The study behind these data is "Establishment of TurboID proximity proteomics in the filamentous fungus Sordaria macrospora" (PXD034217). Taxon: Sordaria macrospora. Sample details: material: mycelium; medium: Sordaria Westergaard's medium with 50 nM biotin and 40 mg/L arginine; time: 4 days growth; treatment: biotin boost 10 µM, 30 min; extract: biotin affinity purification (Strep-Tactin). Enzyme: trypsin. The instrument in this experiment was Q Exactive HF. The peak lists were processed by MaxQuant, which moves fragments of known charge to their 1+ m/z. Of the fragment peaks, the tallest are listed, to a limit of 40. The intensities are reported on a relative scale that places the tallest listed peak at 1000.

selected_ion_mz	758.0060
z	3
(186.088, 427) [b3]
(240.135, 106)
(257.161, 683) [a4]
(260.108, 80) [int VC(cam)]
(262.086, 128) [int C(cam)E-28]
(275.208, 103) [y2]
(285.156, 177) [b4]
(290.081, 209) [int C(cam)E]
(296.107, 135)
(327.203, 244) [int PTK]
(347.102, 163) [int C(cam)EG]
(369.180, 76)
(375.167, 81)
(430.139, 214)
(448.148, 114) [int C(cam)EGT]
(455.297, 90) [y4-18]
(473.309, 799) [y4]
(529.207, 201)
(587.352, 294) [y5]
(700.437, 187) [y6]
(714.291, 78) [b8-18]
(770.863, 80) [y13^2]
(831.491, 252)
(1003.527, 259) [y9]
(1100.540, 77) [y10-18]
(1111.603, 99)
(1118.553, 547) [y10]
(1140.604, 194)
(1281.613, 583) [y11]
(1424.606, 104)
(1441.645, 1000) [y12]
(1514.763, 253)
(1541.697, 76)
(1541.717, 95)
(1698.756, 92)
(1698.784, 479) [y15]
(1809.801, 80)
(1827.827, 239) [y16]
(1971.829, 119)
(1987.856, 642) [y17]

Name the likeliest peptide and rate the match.
AGGVC(cam)EGTVC(cam)YS(fo)GDMLNPTKK
Confidence: good

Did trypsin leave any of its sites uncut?
The peptide has 1, after K20.